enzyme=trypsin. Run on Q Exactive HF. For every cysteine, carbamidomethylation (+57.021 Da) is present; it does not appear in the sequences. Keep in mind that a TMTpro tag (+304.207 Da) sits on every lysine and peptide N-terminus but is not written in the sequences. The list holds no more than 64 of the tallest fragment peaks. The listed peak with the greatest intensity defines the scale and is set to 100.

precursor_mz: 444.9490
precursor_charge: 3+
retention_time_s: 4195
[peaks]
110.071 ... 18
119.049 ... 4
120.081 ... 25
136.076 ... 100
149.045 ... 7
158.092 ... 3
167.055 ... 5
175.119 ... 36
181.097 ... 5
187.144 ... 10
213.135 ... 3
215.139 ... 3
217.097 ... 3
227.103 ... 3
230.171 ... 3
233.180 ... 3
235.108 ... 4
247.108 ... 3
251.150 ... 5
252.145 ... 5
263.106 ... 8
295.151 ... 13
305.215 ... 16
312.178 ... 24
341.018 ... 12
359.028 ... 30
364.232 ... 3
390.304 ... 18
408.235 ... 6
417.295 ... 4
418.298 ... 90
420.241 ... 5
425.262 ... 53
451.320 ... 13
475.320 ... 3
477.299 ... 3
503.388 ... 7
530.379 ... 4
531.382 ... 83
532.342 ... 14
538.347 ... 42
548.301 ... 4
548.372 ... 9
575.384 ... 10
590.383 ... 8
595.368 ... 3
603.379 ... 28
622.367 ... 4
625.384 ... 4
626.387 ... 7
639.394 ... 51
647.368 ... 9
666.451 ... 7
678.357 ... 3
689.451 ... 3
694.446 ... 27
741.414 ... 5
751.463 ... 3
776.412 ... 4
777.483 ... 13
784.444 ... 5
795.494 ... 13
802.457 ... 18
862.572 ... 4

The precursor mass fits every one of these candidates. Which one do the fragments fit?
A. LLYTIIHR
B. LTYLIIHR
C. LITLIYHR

LLYTIIHR, listed as A. The matched b and y ions number 11 for A, 7 for B and 5 for C.

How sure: 99%
Peak labels: 110.071 -> immonium H, 136.076 -> immonium Y, 158.092 -> y(1)-17, 175.119 -> y(1), 187.144 -> int(TI-28), 213.135 -> y(3)^2+, 215.139 -> int(TI), 251.150 -> int(IH), 295.151 -> y(2)-17, 305.215 -> cleaved tag, 312.178 -> y(2), 364.232 -> int(IIH), 390.304 -> a(1), 408.235 -> y(3)-17, 418.298 -> b(1), 425.262 -> y(3), 503.388 -> a(2), 531.382 -> b(2), 538.347 -> y(4), 622.367 -> y(5)-17, 639.394 -> y(5), 666.451 -> a(3), 694.446 -> b(3), 777.483 -> b(4)-18, 784.444 -> y(6)-18, 795.494 -> b(4), 802.457 -> y(6)